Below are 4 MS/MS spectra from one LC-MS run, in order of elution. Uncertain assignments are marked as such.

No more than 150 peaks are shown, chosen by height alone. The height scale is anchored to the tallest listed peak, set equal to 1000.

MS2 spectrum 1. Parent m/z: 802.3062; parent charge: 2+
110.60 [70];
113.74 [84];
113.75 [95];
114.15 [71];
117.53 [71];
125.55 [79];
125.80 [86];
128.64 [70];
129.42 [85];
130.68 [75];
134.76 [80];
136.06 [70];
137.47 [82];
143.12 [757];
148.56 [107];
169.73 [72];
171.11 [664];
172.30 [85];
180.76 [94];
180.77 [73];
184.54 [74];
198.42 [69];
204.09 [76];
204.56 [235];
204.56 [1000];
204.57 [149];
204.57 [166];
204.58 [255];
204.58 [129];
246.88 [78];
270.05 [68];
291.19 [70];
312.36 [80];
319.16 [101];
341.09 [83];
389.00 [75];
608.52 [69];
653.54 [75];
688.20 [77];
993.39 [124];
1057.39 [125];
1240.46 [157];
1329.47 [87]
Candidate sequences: no reliable match

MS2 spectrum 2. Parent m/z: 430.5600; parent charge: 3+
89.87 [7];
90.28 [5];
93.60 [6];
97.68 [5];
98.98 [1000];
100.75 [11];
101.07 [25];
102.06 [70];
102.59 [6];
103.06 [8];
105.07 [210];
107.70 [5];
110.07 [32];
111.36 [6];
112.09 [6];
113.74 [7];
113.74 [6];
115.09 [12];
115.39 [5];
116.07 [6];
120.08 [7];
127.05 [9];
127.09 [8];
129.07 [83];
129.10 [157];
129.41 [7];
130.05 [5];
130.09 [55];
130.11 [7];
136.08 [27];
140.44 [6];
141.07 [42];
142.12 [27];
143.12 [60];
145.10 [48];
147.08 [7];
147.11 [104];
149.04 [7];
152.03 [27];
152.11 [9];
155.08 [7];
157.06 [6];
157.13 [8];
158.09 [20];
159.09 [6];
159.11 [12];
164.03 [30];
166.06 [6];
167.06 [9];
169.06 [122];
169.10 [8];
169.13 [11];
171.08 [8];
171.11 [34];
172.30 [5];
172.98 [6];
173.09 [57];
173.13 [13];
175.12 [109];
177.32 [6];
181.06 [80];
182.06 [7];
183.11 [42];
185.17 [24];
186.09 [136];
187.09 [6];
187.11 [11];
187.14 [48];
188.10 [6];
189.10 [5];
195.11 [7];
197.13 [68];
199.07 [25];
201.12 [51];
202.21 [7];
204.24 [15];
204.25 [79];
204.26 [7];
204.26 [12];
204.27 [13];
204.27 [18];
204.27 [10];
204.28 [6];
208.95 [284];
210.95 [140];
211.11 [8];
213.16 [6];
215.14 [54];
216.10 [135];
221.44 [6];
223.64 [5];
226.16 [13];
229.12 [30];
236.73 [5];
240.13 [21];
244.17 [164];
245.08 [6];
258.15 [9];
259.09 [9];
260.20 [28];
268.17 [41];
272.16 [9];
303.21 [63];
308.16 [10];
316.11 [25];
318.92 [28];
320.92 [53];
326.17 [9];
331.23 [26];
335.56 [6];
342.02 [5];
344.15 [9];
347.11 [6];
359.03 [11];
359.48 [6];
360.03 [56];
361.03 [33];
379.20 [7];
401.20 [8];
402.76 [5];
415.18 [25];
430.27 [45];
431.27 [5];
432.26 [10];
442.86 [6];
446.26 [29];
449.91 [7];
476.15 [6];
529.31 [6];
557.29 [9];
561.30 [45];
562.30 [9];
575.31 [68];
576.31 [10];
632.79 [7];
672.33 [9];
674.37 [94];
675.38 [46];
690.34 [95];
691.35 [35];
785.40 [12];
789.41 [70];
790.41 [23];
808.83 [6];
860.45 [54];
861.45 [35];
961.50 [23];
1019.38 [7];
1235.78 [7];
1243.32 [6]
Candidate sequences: {"SQLTAVEEEKR": 0.90}
Modified residues: none
Labelled peaks: [(216.10, "b2"), (175.12, "y1"), (690.34, "y5"), (102.06, "imm(E)"), (789.41, "y6"), (303.21, "y2"), (860.45, "y7"), (561.30, "y4"), (861.45, "y7 iso1"), (691.35, "y5 iso1"), (101.07, "imm(Q)"), (199.07, "b2-NH3"), (790.41, "y6 iso1"), (961.50, "y8"), (158.09, "y1-NH3"), (432.26, "y3"), (672.33, "y5-H2O"), (562.30, "y4 iso1"), (103.06, "imm(E) iso1"), (112.09, "imm(R-NH3)"), (188.10, "a2")]

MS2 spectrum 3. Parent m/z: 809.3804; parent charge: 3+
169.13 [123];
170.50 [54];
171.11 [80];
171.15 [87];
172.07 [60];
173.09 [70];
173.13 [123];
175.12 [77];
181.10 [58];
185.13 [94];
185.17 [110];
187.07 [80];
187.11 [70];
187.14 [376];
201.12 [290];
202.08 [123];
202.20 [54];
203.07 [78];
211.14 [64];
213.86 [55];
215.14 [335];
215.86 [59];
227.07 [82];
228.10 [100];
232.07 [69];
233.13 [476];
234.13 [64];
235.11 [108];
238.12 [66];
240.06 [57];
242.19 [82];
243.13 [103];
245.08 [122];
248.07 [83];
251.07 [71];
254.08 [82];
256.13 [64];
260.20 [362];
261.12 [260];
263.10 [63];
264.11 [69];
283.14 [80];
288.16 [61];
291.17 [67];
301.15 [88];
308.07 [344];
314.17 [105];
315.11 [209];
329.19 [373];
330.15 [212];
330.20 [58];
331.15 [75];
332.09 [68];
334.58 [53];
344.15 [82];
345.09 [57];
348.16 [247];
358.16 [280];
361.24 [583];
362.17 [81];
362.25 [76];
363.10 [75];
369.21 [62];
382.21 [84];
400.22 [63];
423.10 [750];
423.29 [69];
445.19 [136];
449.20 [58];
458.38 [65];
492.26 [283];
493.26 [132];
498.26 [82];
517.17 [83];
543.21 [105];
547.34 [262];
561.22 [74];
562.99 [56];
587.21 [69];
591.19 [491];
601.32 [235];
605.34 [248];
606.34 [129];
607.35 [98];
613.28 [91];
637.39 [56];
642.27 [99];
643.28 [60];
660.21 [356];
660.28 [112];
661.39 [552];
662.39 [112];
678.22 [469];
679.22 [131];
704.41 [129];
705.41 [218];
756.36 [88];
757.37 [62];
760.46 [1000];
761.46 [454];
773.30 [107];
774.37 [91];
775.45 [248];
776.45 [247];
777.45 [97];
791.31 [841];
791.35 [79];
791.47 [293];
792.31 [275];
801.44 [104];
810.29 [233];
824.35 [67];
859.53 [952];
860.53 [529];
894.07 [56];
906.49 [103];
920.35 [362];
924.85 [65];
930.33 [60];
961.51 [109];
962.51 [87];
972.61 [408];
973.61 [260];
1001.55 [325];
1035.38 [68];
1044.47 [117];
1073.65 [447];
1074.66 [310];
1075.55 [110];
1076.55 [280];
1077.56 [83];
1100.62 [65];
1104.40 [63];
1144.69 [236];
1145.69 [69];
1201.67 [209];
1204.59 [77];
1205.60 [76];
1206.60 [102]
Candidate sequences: none found

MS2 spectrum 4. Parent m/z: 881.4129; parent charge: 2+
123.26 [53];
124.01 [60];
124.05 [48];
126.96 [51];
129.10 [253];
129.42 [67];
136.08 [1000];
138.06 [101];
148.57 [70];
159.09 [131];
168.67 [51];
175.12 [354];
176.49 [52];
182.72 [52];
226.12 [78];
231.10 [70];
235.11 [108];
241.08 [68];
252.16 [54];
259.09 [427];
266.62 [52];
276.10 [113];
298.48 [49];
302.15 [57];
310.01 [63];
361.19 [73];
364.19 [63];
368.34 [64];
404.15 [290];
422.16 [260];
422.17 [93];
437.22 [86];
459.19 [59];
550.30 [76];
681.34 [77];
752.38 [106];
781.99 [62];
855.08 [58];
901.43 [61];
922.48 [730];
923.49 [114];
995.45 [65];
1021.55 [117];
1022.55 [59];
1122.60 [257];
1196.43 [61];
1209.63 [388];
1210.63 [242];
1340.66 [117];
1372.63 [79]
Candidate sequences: unknown

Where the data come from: Protease for the digest: trypsin. Tandem mass spectra were obtained on Q Exactive.